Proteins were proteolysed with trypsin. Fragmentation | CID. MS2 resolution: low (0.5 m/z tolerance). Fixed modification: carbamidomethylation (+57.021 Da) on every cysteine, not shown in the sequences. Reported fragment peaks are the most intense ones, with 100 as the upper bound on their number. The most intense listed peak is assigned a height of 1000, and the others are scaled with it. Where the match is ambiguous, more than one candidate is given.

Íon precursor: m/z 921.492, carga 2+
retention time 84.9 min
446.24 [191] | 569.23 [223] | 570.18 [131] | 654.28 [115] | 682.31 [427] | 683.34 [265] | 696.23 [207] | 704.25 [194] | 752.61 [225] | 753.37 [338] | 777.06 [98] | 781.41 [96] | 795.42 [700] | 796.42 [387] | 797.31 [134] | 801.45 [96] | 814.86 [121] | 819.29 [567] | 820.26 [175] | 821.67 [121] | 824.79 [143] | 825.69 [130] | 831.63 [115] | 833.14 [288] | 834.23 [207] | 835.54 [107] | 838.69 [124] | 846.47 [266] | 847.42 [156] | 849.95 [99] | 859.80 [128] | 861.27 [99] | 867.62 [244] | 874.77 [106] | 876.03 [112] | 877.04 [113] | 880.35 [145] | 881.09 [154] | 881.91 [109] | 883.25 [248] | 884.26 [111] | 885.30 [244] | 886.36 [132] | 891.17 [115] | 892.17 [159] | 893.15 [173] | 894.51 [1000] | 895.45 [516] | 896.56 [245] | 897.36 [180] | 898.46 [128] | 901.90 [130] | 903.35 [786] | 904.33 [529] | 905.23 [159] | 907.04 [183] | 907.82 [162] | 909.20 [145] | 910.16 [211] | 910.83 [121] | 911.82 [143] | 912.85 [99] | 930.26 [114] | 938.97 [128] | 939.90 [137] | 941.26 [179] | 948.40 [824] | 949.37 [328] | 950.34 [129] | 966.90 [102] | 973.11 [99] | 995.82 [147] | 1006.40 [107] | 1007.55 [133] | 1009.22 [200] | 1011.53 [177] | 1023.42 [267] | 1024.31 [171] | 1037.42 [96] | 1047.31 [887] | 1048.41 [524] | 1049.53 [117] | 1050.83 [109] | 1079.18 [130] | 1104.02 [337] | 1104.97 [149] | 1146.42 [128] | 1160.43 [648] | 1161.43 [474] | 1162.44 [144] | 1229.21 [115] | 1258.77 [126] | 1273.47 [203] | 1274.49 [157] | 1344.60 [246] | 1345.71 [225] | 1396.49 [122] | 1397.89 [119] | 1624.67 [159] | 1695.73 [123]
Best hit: VGEVIAILVEDEEDIAK
Estimated confidence: 99%
PTMs: none
Elemental formula: C81H136N18O30
Explained intensity: 42%
Backbone bonds with an ion: 10 of 16
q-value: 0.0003
Measured neutral mass: 1840.969 Da
Residues whose order the peaks leave open: V1-I5, D14-I15
Interpreted peaks: y4 at 446.24 | b6 at 569.23 | a7 at 654.28 | b7 at 682.31 | y6 at 704.25 | b8 at 795.42 | b8 iso1 at 796.42 | y7 at 819.29 | y7 iso1 at 820.26 | b9 at 894.51 | b9 iso1 at 895.45 | y8 at 948.40 | y8 iso1 at 949.37 | y9 at 1047.31 | y9 iso1 at 1048.41 | y10 at 1160.43 | y10 iso1 at 1161.43 | y11 at 1273.47 | y11 iso1 at 1274.49 | y12 at 1344.60 | y12 iso1 at 1345.71 | b15 at 1624.67 | b16 at 1695.73